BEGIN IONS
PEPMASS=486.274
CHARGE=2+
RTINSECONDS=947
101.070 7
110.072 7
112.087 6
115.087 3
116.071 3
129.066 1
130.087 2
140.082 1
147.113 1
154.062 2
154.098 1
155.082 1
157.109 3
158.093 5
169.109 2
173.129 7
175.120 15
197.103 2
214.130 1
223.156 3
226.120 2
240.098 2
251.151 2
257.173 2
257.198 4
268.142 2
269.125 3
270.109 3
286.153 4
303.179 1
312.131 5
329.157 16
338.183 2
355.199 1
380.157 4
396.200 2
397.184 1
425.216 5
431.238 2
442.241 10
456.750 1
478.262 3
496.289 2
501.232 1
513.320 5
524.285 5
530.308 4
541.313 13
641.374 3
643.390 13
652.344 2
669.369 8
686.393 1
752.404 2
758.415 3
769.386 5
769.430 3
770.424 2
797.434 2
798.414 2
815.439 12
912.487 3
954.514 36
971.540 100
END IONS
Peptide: RGDIVQQR
How sure: 99%
Modified residues: none; Elemental formula: C39H70N16O13; Monoisotopic mass: 970.5308 Da; Explained intensity: 67%; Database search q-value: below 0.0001; Protein match: TldD/PmbA family protein (FUT82_12645, A0A0B7GX77); Residues: 182-189; Neutral mass: 970.533 Da
Ions assigned: 101.070: immonium Q | 112.087: immonium R-NH3 | 157.109: y1-H2O | 158.093: y1-NH3 | 175.120: y1 | 197.103: b2-NH3 | 214.130: b2 | 286.153: y2-NH3 | 303.179: y2 | 312.131: b3-NH3 | 329.157: b3 | 425.216: b4-NH3 | 431.238: y3 | 442.241: b4 | 524.285: b5-NH3 | 530.308: y4 | 541.313: b5 | 641.374: a6 | 643.390: y5 | 652.344: b6-NH3 | 669.369: b6 | 758.415: y6 | 769.430: a7 | 797.434: b7 | 798.414: y7-NH3 | 815.439: y7 | 971.540: precursor

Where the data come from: Sample conditions: material: cell pellet. Digested with trypsin. Measured on Q Exactive.